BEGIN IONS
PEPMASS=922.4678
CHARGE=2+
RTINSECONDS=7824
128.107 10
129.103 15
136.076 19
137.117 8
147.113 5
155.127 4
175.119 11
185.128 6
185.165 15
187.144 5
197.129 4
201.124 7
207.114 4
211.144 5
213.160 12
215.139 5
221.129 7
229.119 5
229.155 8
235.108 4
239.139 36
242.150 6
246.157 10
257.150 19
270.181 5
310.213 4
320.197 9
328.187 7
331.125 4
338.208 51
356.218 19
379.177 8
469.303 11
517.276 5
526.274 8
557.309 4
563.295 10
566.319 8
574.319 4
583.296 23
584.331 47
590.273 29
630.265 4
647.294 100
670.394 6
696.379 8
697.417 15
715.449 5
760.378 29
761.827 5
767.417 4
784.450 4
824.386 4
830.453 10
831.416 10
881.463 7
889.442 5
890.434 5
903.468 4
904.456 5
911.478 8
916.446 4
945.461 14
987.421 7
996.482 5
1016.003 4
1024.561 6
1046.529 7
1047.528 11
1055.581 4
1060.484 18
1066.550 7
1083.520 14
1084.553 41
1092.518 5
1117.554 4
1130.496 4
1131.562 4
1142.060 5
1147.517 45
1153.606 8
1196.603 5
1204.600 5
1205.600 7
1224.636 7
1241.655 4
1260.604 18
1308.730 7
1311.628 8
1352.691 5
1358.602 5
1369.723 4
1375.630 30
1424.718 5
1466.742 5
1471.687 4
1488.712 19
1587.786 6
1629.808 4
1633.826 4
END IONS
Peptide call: [Acetyl]-LTVLDLSDNALGPNGM[Oxidation]R (85%)
Theoretical neutral mass: 1842.9146 Da
Stretches of unproven order: L1-T2, P13-N14, G15-M16
Interpreted peaks:
y1 175.119
y3 379.177
y5 590.273
y6 647.294
y7 760.378
y8 831.416
y9 945.461
y10 1060.484
y11 1147.517
y12 1260.604
y13 1375.630
y14 1488.712
y15 1587.786
b2 257.150
b3 356.218
b4 469.303
b5 584.331
b6 697.417
b7 784.450
b10 1084.553
y5-CH4SO 526.274
y6-CH4SO 583.296
y6-NH3 630.265
y7-CH4SO 696.379
y8-CH4SO 767.417
y11-CH4SO 1083.520
y11-NH3 1130.496
y12-CH4SO 1196.603
y13-CH4SO 1311.628
y13-NH3 1358.602
y14-CH4SO 1424.718
y14-NH3 1471.687
b2-H2O 239.139
b3-H2O 338.208
b5-H2O 566.319
b8-H2O 881.463
b9-NH3 996.482
b10-H2O 1066.550
a1 128.107
a2 229.155
internal AL 185.128
internal VL-CO 185.165
internal TV 201.124
internal VL 213.160
internal LD 229.119
internal ALG 242.150
internal VLD 328.187

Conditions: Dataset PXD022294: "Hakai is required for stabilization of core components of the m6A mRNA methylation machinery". The origin of the sample is Drosophila melanogaster. Sample conditions: strain: S2R+; material: cells; silac mix: Hakai knockdown (heavy) vs lacZ control knockdown (light), forward. The protease used was trypsin. Recorded with HCD fragmentation (instrument: Q Exactive Plus).